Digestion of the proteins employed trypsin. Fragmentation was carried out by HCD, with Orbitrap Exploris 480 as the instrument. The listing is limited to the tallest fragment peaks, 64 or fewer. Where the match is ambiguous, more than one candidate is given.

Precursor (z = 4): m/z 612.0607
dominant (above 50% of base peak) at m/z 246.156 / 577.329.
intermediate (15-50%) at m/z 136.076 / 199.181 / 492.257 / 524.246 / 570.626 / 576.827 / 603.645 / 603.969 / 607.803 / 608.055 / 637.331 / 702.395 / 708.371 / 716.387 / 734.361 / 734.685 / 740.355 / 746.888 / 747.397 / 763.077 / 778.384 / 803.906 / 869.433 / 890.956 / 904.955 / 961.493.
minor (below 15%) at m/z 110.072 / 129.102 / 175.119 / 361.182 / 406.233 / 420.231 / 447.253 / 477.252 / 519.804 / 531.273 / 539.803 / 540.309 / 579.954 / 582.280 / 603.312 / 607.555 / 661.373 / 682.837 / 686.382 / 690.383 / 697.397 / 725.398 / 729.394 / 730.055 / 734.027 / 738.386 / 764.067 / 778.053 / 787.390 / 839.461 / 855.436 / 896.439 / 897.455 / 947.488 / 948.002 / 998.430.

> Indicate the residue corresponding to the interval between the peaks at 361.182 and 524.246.
The match is tyrosine (Y): gap 163.064, residue mass 163.063.

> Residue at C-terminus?
Arginine (R).

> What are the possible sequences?
LIFRGDHNQHRESFAIYDAR
Confidence: confident

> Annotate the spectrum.
110.072 Imm-H
136.076 Imm-Y
175.119 y1
199.181 a2
246.156 y2
361.182 y3
420.231 b7^2
477.252 b8^2
524.246 y4
579.954 b14^3
607.555 precursor-H2O^4
607.803 precursor-NH3^4
608.055 precursor-NH3^4 M+1
637.331 y5
682.837 y11^2
702.395 b6
708.371 y6
734.027 b18^3
734.361 b18^3 M+1
740.355 y18^3
778.053 y19^3
778.384 y19^3 M+1
787.390 b13-NH3^2
839.461 b7
855.436 y7
869.433 b14^2
896.439 b15-NH3^2
904.955 b15^2
961.493 b16^2

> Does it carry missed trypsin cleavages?
After R4 and R11; 2 in total.

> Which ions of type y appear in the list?
y1, y2, y3, y4, y5, y6, y7, y11, y18 and y19.